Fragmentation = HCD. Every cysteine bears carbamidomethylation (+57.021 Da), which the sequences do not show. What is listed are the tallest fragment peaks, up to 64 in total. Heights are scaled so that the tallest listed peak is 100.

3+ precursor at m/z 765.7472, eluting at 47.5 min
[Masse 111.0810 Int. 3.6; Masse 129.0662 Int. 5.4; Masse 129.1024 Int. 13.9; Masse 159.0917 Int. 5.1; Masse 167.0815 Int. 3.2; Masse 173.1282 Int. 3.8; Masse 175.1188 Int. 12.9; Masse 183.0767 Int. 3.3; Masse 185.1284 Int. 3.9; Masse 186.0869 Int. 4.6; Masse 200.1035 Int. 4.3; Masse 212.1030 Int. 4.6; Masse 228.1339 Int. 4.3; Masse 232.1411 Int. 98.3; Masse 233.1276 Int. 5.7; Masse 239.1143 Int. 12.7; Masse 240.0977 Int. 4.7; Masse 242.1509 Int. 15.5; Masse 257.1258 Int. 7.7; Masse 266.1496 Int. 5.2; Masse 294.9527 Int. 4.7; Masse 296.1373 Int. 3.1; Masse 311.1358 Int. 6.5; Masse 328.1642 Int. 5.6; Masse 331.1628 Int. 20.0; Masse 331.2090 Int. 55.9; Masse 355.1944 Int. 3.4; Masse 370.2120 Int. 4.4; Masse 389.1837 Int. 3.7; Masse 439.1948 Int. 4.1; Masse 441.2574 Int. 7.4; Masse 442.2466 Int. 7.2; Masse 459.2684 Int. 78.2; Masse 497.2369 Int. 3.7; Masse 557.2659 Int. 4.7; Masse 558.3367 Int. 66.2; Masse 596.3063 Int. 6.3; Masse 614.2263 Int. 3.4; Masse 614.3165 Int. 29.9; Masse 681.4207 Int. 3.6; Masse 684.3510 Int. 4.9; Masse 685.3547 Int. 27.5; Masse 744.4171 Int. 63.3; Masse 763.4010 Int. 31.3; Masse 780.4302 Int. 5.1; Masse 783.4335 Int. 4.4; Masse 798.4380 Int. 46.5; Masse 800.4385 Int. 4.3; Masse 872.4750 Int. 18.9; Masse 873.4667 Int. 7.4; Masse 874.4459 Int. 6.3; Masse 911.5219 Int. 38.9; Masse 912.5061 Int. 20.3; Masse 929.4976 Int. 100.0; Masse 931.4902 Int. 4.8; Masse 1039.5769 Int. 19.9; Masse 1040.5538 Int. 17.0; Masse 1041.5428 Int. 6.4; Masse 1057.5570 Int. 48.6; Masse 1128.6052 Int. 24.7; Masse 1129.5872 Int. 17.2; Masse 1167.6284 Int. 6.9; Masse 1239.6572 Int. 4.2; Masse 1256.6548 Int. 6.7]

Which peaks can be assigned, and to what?
929.4976 y8, 232.1411 y2, 459.2684 y4, 558.3367 y5, 744.4171 y6, 331.2090 y3, 1057.5570 y9, 798.4380 b8, 911.5219 b9, 614.3165 b6, 685.3547 b7, 331.1628 b3, 1039.5769 b10, 872.4750 y7, 1040.5538 y19^2, 242.1509 internal-LQ, 175.1188 y1, 257.1258 internal-QQ, 441.2574 y4-18, 442.2466 y4-17, 1256.6548 y11, 596.3063 b6-18, 328.1642 internal-QQA, 780.4302 b8-18, 159.0917 immonium W, 684.3510 y12-17^2, 186.0869 internal-QG, 370.2120 internal-LQQ, 228.1339 internal-VQ, 200.1035 internal-QA, 185.1284 internal-AL, 497.2369 b5-18

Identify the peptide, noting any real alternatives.
KSDPSVALLQQAQGQWVQVGR
Match confidence: near certain, 99%